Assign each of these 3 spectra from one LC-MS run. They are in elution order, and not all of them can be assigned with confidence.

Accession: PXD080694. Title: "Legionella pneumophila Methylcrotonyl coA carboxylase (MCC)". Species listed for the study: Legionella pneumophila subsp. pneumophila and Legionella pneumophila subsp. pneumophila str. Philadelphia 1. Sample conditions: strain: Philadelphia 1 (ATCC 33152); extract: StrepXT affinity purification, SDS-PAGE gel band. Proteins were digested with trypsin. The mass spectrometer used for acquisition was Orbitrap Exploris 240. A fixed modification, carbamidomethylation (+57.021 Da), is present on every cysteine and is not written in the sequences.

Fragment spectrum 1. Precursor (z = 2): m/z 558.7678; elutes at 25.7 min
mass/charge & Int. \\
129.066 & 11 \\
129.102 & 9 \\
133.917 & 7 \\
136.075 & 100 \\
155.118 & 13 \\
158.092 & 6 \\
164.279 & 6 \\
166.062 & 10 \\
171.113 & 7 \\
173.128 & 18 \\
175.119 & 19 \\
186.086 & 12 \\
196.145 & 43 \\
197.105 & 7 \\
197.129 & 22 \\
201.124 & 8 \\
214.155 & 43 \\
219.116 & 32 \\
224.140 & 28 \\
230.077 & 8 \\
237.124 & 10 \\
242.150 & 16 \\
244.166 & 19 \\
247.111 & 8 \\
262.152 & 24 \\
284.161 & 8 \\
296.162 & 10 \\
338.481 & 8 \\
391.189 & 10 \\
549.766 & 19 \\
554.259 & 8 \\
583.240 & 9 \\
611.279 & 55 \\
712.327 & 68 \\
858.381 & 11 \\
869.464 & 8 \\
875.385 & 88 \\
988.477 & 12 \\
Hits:
1. QTTPGSPGESR (60%)
Labelled peaks: 158.092 -> y(1)-NH3 | 175.119 -> y(1) | 262.152 -> y(2) | 391.189 -> y(3) | 549.766 -> parent-H2O(2+) | 554.259 -> b(6)-H2O | 988.477 -> y(10)

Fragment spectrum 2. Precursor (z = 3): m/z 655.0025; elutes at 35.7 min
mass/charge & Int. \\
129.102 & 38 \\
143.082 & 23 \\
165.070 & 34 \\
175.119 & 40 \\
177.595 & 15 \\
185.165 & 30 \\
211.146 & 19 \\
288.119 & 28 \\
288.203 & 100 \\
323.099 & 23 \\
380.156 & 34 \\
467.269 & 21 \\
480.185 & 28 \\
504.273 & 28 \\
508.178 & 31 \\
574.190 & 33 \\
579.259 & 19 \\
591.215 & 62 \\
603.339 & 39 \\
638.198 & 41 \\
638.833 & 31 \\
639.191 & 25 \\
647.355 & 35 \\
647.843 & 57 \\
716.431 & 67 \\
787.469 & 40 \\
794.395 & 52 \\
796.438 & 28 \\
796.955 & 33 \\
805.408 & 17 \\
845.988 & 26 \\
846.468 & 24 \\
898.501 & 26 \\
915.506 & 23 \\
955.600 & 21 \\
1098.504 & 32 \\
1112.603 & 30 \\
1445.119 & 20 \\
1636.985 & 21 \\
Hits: no reliable match

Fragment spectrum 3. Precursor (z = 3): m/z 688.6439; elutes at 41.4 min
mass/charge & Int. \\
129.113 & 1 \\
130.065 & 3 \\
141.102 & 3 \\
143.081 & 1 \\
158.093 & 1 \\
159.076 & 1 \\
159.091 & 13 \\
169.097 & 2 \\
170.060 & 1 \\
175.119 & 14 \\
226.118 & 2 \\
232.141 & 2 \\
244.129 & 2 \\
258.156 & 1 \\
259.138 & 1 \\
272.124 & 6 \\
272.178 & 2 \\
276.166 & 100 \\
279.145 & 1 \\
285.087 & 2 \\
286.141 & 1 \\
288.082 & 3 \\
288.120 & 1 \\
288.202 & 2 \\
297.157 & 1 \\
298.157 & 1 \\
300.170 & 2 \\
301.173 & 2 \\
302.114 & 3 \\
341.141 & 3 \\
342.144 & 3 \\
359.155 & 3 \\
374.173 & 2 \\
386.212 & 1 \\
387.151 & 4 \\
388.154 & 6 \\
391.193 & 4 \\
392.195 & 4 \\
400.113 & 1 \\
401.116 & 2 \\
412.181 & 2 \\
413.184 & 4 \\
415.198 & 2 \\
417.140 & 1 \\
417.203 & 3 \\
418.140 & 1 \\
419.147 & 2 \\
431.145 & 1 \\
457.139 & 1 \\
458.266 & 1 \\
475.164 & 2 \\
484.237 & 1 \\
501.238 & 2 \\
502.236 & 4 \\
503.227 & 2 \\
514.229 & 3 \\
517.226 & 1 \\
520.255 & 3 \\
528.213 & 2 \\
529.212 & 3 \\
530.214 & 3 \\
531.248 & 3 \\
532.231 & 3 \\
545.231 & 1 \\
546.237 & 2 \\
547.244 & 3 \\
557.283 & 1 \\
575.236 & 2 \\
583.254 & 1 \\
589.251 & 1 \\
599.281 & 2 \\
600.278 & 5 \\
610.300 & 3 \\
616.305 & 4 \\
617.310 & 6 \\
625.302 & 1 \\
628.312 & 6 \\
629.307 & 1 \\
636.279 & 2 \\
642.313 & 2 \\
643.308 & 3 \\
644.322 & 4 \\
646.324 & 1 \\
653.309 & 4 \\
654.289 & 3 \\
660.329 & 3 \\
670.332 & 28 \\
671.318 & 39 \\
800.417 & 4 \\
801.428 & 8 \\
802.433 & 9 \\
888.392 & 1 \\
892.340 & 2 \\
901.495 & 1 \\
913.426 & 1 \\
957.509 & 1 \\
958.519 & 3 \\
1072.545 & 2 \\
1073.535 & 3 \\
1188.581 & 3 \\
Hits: none found